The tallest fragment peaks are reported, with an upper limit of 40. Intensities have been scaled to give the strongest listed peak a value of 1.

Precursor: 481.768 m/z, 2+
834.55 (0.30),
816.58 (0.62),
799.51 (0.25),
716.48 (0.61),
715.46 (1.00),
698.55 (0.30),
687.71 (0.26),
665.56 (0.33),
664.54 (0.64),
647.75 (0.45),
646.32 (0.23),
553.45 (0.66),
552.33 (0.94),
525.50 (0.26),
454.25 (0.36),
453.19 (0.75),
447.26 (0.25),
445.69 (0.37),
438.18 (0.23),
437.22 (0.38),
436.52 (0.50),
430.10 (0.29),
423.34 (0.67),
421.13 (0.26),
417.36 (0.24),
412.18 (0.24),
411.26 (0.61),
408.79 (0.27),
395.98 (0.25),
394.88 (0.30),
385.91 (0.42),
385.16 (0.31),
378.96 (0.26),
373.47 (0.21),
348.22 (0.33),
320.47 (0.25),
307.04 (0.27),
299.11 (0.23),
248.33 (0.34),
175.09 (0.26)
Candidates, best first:
1) QK(ac)LQFEK	65%
2) (ac)-QKLQFEK	30%
Precursor neutral mass: 961.521 Da
Peak labels (best match): y3 (423.34) | y5 (664.54) | b6 (816.58) | y5 isotope (665.56) | y6 (834.55) | b6^2+ or y6-18^2+ (408.79) | b5 (687.71) | b6-17 (799.51) | b2 (299.11)

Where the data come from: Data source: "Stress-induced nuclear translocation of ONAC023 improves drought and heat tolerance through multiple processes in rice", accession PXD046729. The origin of the sample is Oryza sativa. The study asks how the rice NAC transcription factor ONAC023 is moved into the nucleus under drought and heat stress. Anti-FLAG immunoprecipitation followed by mass spectrometry was done on seedlings of a line overexpressing FLAG-tagged ONAC023 and on wild-type seedlings, after drought or heat stress, in two repeats, to find interacting proteins. Sample details: strain: Zhonghua 11 (japonica); material: seedlings; extract: anti-FLAG immunoprecipitation, in-gel trypsin digest. Instrument: LTQ Orbitrap Velos. Expect fragment mass errors of up to 0.5 m/z.